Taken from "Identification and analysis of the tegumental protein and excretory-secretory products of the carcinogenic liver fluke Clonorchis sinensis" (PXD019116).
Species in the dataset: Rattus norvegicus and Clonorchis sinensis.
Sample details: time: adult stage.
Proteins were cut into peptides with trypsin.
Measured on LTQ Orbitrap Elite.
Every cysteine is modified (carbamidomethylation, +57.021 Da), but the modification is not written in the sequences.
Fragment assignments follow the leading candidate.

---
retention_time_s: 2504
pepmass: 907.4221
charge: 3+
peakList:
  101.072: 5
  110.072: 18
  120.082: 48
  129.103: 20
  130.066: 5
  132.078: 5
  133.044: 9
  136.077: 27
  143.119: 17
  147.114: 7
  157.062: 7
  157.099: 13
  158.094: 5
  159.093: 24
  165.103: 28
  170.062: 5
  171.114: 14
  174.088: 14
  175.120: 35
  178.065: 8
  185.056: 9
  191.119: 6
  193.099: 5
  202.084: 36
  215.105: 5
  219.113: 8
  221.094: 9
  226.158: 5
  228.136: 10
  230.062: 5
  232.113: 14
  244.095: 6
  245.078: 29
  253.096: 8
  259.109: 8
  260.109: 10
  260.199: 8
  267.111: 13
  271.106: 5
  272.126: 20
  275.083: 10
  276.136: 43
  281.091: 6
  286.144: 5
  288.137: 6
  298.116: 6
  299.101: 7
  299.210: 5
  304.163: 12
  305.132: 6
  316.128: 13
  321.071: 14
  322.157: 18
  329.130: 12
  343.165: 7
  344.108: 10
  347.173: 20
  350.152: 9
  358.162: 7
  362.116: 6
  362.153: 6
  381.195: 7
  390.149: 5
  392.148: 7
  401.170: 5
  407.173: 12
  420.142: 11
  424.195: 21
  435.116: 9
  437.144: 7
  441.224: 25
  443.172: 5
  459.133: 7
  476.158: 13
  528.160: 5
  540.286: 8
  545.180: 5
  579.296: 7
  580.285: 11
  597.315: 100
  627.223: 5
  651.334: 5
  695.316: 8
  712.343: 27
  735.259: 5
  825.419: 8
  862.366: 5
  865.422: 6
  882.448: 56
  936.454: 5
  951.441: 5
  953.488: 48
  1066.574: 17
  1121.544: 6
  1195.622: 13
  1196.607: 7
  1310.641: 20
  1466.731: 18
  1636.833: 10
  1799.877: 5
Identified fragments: 175.120 is y1+, 304.163 is y2+, 441.224 is y3+, 540.286 is y4+, 597.315 is y5+, 712.343 is y6+, 825.419 is y7+, 882.448 is y8+, 953.488 is y9+, 1066.574 is y10+, 1195.622 is y11+, 1310.641 is y12+, 1466.731 is y14+, 1636.833 is y16+, 202.084 is b2+, 316.128 is b3+, 476.158 is b4+, 735.259 is b6+, 158.094 is y1-NH3+, 424.195 is y3-NH3+, 580.285 is y5-NH3+, 695.316 is y6-NH3+, 865.422 is y8-NH3+, 936.454 is y9-NH3+, 185.056 is b2-NH3+, 298.116 is b3-H2O+, 299.101 is b3-NH3+, 459.133 is b4-NH3+, 174.088 is a2+, 129.103 is internal-GV-CO, 143.119 is internal-GI-CO, 157.099 is internal-GV, 171.114 is internal-GI, 193.099 is internal-YG-CO, 215.105 is internal-VD, 221.094 is internal-YG, 228.136 is internal-GIG, 232.113 is internal-CV-CO, 245.078 is internal-DE, 260.109 is internal-CV, 267.111 is internal-HE, 272.126 is internal-GVD, 275.083 is internal-NC, 321.071 is internal-CC, 322.157 is internal-WY-CO, 343.165 is internal-GLDG, 350.152 is internal-WY, 358.162 is internal-DEL, 362.116 is internal-SNC, 401.170 is internal-GVDE, 407.173 is internal-WYG, 420.142 is internal-CCV, 435.116 is internal-NCC, 110.072 is Imm-H, 133.044 is Imm-C(cam), 136.077 is Imm-Y, 159.093 is Imm-W
Ranked matches: {"NSNCCVWYGIGVDELAGLDGVHER": "secure, 99%"}
Mods: only the fixed ones | Intensity explained: 71% | Bond coverage: 18 of 23 | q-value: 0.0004 | Taxon: Clonorchis sinensis | Observed mass: 2719.244 Da | Order not shown by the fragments: N1-S2, C5-V6, W7-Y8, G9-I10, G11-V12